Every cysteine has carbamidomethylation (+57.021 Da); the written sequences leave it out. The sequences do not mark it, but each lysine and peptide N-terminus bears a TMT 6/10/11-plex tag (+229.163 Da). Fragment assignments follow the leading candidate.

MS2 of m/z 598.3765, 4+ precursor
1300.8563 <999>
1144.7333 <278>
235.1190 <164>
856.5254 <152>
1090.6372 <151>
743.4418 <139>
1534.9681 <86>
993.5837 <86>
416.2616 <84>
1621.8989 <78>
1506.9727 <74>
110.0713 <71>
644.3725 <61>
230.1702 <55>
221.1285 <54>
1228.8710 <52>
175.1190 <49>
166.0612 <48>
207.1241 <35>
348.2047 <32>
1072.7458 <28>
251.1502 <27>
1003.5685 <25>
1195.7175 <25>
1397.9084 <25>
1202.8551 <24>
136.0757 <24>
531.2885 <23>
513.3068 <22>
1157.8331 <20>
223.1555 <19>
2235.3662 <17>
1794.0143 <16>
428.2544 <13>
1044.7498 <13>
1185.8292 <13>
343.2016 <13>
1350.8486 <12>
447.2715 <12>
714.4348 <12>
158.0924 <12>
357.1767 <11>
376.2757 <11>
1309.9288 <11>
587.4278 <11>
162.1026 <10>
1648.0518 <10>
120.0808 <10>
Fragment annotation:
1300.8563,b6
235.1190,internal PH
856.5254,y7
1090.6372,y9
743.4418,y6
1534.9681,b8
993.5837,y8
416.2616,y3
1506.9727,a8
110.0713,imm H
644.3725,y5
230.1702,cleaved tag
175.1190,y1
207.1241,internal PH-CO
348.2047,internal PHL
1072.7458,b4
251.1502,internal HL
1397.9084,b7
531.2885,y4
1157.8331,a5
223.1555,internal HL-CO
1044.7498,a4
1185.8292,b5
447.2715,internal PHLV
158.0924,y1-NH3
357.1767,internal LDQ
587.4278,b1
1648.0518,b9
ID: KAGKLDPHLVLDQLR - 99%
Mods: only the fixed ones
Monoisotopic mass: 2389.4778 Da
Matched intensity: 77%
Cleavages seen: 11 of 14
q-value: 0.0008
Precursor neutral mass: 2389.477 Da
Order not shown by the fragments: A2-K4, Q13-L14

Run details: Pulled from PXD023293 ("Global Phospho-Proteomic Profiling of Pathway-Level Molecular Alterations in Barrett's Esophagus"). Sample organism: Homo sapiens. Sample details: material: esophageal biopsy; multiplexed: Barrett's esophagus, paired adjacent normal and non-Barrett's control biopsies. Proteins were proteolysed with trypsin. Mass spectrometer: Q Exactive HF-X. Fragments with a clear isotope pattern were recalculated as singly charged ions.